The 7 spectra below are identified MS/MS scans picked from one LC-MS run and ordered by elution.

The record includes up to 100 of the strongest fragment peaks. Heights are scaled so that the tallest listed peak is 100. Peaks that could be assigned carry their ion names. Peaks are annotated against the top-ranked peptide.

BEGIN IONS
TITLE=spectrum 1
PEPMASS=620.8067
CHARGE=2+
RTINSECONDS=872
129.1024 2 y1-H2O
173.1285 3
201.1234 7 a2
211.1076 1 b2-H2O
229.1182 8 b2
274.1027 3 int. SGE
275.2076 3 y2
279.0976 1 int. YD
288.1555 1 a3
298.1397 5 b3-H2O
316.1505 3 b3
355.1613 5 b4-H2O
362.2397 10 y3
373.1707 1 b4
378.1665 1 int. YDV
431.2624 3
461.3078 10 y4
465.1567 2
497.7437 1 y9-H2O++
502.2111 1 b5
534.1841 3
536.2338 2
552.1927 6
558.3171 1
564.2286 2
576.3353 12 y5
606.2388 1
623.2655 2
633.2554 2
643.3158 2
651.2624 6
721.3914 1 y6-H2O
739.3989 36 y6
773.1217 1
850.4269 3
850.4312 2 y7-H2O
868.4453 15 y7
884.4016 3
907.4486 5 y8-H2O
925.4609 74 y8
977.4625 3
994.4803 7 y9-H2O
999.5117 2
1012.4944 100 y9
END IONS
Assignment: [Formyl]-SISGEYDVSKK
Est. probability: 90%
Matched intensity: 87%; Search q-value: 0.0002

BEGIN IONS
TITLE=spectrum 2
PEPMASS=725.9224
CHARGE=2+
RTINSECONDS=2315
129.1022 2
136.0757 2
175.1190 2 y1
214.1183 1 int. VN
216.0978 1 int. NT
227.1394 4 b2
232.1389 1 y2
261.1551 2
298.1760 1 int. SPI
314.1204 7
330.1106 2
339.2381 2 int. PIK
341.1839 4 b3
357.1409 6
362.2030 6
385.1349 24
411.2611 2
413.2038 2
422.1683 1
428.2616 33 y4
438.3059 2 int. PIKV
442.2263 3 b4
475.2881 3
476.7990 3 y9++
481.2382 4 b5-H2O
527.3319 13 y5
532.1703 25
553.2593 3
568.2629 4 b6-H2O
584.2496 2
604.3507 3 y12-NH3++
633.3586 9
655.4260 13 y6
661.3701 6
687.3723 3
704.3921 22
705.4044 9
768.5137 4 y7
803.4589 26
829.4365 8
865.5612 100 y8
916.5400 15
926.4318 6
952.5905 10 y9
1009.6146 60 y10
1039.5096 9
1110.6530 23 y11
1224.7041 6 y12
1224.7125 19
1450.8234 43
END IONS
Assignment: [Formyl]-VVNTGSPIKVPVGR
Est. probability: 90%
Matched intensity: 53%; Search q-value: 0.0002; Protein's organism: Chlamydomonas reinhardtii

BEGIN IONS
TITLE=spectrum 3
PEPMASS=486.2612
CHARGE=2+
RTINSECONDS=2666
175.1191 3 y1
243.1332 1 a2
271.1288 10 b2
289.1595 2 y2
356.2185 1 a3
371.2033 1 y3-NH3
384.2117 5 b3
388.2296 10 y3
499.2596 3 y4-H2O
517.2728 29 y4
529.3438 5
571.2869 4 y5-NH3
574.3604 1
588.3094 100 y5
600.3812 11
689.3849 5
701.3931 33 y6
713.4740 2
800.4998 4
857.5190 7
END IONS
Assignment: [Formyl]-ELLAEVNR
Est. probability: 85%
Lower-ranked matches: anything else (15%)
Matched intensity: 85%; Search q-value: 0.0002; Protein's organism: Chlamydomonas reinhardtii

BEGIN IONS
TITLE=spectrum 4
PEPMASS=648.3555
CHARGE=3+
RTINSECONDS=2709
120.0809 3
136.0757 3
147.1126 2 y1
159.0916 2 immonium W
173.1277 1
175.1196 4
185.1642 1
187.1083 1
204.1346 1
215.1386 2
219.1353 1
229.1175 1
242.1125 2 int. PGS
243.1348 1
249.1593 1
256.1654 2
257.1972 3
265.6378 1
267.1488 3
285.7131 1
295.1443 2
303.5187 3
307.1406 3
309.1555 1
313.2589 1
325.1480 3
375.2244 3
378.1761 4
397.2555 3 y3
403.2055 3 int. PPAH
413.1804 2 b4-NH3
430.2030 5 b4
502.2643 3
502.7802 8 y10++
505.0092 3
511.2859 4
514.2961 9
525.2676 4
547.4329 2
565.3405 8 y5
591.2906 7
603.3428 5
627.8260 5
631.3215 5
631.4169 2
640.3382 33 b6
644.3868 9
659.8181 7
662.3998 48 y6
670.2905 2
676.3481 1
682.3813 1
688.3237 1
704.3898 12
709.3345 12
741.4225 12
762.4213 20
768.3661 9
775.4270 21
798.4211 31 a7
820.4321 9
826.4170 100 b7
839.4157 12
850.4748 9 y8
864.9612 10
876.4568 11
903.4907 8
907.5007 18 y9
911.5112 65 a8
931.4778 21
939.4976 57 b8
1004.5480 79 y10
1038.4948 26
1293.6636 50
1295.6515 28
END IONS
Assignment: [Formyl]-ASSRPLWLPGSTPPAHLK
Est. probability: 85%
Lower-ranked matches: anything else (15%)
Matched intensity: 55%; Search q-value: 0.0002; Protein's organism: Chlamydomonas reinhardtii

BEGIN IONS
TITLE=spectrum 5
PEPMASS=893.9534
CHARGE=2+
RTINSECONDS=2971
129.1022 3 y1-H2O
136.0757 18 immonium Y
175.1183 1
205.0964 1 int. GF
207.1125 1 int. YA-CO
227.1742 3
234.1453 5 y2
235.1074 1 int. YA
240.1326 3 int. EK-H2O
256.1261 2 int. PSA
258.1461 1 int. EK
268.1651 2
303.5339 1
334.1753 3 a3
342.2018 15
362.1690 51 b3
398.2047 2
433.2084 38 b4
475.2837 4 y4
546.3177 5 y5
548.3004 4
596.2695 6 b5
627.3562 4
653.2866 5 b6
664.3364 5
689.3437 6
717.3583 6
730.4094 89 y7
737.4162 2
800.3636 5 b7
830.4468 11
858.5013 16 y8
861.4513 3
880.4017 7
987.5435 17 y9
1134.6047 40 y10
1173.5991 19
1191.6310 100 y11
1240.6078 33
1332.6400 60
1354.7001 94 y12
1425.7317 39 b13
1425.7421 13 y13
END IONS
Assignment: [Formyl]-GIYAYGFEKPSAIQSK
Est. probability: 90%
Matched intensity: 75%; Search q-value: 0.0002; Protein's organism: Chlamydomonas reinhardtii

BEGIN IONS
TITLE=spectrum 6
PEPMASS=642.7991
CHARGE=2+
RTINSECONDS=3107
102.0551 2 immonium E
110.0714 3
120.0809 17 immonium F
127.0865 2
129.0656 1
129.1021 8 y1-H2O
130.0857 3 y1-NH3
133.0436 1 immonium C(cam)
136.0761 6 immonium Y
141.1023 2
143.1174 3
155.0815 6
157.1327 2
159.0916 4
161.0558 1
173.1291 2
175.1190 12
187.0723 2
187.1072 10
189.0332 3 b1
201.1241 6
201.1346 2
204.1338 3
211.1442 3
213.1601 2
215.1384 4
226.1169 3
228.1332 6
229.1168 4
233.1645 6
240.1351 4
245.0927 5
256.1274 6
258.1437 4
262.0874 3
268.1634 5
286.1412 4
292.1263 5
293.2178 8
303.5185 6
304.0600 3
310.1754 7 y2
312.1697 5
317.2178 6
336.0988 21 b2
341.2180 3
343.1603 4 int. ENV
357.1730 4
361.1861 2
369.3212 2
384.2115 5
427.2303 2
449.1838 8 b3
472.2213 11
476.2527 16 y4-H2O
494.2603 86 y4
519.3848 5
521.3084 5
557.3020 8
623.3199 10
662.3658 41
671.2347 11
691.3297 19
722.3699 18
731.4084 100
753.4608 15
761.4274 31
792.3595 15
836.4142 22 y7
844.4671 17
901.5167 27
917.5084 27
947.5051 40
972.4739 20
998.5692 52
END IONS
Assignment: [Formyl]-C[Carbamidomethyl]FIENVPSYK
Est. probability: 90%
Matched intensity: 24%; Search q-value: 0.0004

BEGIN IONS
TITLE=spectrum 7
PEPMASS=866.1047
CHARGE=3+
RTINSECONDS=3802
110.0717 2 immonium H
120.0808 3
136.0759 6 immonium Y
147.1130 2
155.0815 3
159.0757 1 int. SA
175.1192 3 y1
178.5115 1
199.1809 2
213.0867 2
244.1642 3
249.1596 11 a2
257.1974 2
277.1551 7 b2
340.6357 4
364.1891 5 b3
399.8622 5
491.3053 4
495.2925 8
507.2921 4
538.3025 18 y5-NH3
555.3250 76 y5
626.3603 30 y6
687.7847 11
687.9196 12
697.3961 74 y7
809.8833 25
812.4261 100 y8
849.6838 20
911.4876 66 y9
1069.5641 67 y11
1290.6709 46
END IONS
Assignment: YLSAASN[Deamidated]GDHGAGVLLSAVDAAPPVSR
Est. probability: 90%
Matched intensity: 75%; Protein's organism: Chlamydomonas reinhardtii

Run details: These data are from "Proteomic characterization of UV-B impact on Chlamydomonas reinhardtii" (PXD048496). The specimen is from Chlamydomonas reinhardtii. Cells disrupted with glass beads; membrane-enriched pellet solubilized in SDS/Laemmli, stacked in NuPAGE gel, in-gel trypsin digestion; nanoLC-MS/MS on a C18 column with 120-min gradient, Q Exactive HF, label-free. Recorded for this sample: material: cells, membrane-enriched pellet; treatment: control (UV-B blocked); time: 16 h; medium: High Salt Medium. Proteins were digested with trypsin. Mass spectrometer: Q Exactive HF.